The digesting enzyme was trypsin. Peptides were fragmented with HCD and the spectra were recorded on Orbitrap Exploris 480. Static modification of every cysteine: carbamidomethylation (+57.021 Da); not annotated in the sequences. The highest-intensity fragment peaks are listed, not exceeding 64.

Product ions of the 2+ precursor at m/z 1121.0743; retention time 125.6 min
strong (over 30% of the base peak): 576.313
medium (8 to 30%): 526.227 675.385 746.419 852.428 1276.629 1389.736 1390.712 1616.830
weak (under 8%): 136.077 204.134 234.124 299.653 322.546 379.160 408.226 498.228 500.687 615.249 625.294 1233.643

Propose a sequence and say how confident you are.
YTNFVNLLDCAAIAVPAGFGK (high)

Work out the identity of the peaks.
136.077 is immonium Y | 204.134 is y2 | 379.160 is b3 | 408.226 is y4 | 526.227 is b4 | 576.313 is y6 | 625.294 is b5 | 675.385 is y7 | 746.419 is y8 | 852.428 is b7 | 1276.629 is y13 | 1389.736 is y14 | 1616.830 is y16

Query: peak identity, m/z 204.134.
That peak, m/z 204.134, is y2: the last 2 residues (GK), charge 1+.

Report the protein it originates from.
Urea amidolyase (pRL90294, Q1M8E8, Rhizobium johnstonii), residues 396 to 416; number of other genes with the same peptide: 9.

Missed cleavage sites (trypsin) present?
No, none.

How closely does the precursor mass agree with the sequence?
Calculated m/z: 1121.0723; error: +1.8 ppm.